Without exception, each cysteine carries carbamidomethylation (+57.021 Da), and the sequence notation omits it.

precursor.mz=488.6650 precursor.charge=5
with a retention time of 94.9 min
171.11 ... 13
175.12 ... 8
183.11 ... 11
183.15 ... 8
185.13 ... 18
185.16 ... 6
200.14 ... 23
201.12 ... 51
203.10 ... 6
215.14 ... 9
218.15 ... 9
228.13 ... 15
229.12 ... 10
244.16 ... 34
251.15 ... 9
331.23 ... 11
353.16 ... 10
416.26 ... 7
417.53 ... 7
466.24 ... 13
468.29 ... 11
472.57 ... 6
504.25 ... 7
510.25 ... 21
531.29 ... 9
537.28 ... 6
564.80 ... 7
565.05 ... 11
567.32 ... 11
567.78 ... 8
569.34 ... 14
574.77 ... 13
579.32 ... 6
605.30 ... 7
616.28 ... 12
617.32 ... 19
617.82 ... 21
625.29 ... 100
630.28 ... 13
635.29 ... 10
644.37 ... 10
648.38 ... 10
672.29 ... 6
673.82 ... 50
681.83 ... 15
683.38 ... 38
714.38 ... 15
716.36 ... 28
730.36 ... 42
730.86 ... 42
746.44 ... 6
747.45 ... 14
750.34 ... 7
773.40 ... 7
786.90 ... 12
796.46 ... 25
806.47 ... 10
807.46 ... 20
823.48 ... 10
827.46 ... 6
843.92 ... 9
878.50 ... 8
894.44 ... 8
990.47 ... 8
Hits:
1) ALTEYRAELRDDPIINTHLAK (0.90)
Theoretical neutral mass: 2438.2918 Da | Backbone bonds with an ion: 7 of 20 | From protein: Proteasome 26S subunit, non-ATPase 11b (PSMD11, A0A671XNT5) | Residues: 305-325 | Protein's organism: Sparus aurata | Residues whose order the peaks leave open: A1-L2, T3-I14, A20-K21
Fragment annotation:
171.11 ... 13 unknown
175.12 ... 8 unknown
183.11 ... 11 unknown
183.15 ... 8 unknown
185.13 ... 18 b2
185.16 ... 6 unknown
200.14 ... 23 y2-H2O
201.12 ... 51 y2-NH3
203.10 ... 6 unknown
215.14 ... 9 unknown
218.15 ... 9 y2
228.13 ... 15 unknown
229.12 ... 10 unknown
244.16 ... 34 unknown
251.15 ... 9 unknown
331.23 ... 11 y3
353.16 ... 10 NTH internal
416.26 ... 7 unknown
417.53 ... 7 unknown
466.24 ... 13 INTH internal
468.29 ... 11 y4
472.57 ... 6 unknown
504.25 ... 7 unknown
510.25 ... 21 unknown
531.29 ... 9 unknown
537.28 ... 6 unknown
564.80 ... 7 unknown
565.05 ... 11 unknown
567.32 ... 11 unknown
567.78 ... 8 unknown
569.34 ... 14 y5
574.77 ... 13 unknown
579.32 ... 6 unknown
605.30 ... 7 unknown
616.28 ... 12 unknown
617.32 ... 19 unknown
617.82 ... 21 unknown
625.29 ... 100 unknown
630.28 ... 13 unknown
635.29 ... 10 unknown
644.37 ... 10 unknown
648.38 ... 10 unknown
672.29 ... 6 unknown
673.82 ... 50 unknown
681.83 ... 15 unknown
683.38 ... 38 y6
714.38 ... 15 unknown
716.36 ... 28 unknown
730.36 ... 42 unknown
730.86 ... 42 unknown
746.44 ... 6 unknown
747.45 ... 14 unknown
750.34 ... 7 unknown
773.40 ... 7 unknown
786.90 ... 12 unknown
796.46 ... 25 y7
806.47 ... 10 unknown
807.46 ... 20 unknown
823.48 ... 10 unknown
827.46 ... 6 unknown
843.92 ... 9 unknown
878.50 ... 8 unknown
894.44 ... 8 unknown
990.47 ... 8 unknown

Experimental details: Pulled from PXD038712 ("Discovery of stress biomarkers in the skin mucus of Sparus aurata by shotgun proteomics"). The sample was taken from Sparus aurata. Sample details: material: skin mucus; treatment: hypoxia. Protein cleavage by trypsin. Analysis was carried out on Q Exactive.